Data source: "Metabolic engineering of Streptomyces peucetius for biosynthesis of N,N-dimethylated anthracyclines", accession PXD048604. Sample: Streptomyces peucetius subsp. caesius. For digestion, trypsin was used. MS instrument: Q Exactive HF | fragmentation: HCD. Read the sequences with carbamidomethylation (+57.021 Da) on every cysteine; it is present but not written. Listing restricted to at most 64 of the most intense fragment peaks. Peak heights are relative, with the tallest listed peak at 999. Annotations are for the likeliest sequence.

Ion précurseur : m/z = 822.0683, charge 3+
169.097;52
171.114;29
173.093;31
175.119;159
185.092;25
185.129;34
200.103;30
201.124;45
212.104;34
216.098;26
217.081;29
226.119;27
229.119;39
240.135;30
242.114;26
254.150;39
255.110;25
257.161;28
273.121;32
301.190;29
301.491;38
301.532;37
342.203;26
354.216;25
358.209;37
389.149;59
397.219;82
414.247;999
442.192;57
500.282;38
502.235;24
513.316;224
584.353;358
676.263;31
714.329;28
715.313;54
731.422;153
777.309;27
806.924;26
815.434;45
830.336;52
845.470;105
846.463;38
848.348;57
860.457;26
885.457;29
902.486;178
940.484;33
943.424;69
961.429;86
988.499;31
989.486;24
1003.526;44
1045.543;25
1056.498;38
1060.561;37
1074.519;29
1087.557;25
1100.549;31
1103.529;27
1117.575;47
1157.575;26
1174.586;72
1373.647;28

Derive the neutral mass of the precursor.
A neutral mass of 2463.183 Da follows from (m/z − 1.00728) × 3.

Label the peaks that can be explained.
{"int(PA)": 169.097, "int(AV)": 171.114, "b2": 173.093, "y1": 175.119, "int(LD-CO)": 201.124, "b3-H2O": 212.104, "int(TGG)": 216.098, "int(DT)": 217.081, "int(LD)": 229.119, "int(PAA)": 240.135, "int(TGN-H2O)": 255.110, "y5 2+": 257.161, "int(TGN)": 273.121, "int(LDI)": 342.203, "int(CLD)": 389.149, "y4-NH3": 397.219, "y4": 414.247, "b5-H2O": 442.192, "int(CLDI)": 502.235, "y5": 513.316, "y6": 584.353, "b7-H2O": 715.313, "y7": 731.422, "b8-H2O": 830.336, "y8": 845.470, "b8": 848.348, "y9-NH3": 885.457, "y9": 902.486, "b9-H2O": 943.424, "b9": 961.429, "y10": 1003.526, "b10-H2O": 1056.498, "y11": 1060.561, "b10": 1074.519, "y12-NH3": 1100.549, "y12": 1117.575, "y13-NH3": 1157.575, "y15-NH3": 1373.647}

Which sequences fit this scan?
ATGTECLDILDTGGGTGNFAVPAAR
Match confidence: secure, 99%

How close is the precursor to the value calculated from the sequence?
That is an error of +5.3 ppm, since the calculated m/z is 822.0639.

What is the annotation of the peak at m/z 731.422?
m/z 731.422 = y7; the last 7 residues (FAVPAAR), charge 1+.